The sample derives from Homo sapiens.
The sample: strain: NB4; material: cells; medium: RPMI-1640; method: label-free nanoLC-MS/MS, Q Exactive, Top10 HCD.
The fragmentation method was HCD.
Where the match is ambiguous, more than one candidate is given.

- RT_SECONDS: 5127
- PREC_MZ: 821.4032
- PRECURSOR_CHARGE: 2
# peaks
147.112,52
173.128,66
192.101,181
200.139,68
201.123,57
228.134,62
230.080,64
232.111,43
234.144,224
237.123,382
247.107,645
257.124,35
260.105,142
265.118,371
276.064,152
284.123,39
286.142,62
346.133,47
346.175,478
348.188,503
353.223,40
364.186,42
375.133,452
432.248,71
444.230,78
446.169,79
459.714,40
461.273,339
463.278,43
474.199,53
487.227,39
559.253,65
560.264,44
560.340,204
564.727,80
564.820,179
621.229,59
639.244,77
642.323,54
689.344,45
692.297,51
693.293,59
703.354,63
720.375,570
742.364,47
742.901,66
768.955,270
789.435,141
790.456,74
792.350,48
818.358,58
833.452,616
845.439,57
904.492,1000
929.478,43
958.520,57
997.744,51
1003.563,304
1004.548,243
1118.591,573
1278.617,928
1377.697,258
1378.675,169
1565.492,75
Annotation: 147.112 [y1] | 234.144 [y2] | 348.188 [y3] | 461.273 [y4] | 560.340 [y5] | 720.375 [y6] | 833.452 [y7] | 904.492 [y8] | 1003.563 [y9] | 1118.591 [y10] | 1278.617 [y11] | 1377.697 [y12] | 689.344 [y12++] | 265.118 [b2] | 364.186 [b3] | 639.244 [b5] | 703.354 [y6-NH3] | 444.230 [y8-NH3++] | 247.107 [b2-H2O] | 346.175 [b3-H2O] | 621.229 [b5-H2O] | 237.123 [a2] | 173.128 [internal-TV-CO] | 200.139 [internal-IN-CO] | 201.123 [internal-TV] | 228.134 [internal-IN] | 232.111 [internal-VC[Carbamidomethyl]-CO] | 260.105 [internal-VC[Carbamidomethyl]] | 276.064 [internal-C[Carbamidomethyl]D] | 286.142 [internal-DVA] | 375.133 [internal-VC[Carbamidomethyl]D] | 446.169 [internal-C[Carbamidomethyl]DVA] | 474.199 [internal-VC[Carbamidomethyl]DV]
Best hit: YTVC[Carbamidomethyl]DVALC[Carbamidomethyl]VINSK
P(correct): 0.99
Runners-up: none in contention
Mods: carbamidomethylation on C4 and carbamidomethylation on C9
Formula: C70H116N18O23S2
Theoretical neutral mass: 1640.7902 Da
Share of listed intensity explained: 78%
Backbone bonds with an ion: 12 of 13
From protein: Sister chromatid cohesion protein PDS5 homolog A (PDS5A, Q29RF7)
Location: 1076-1089
Measured neutral mass: 1640.792 Da
Stretches of unproven order: Y1-T2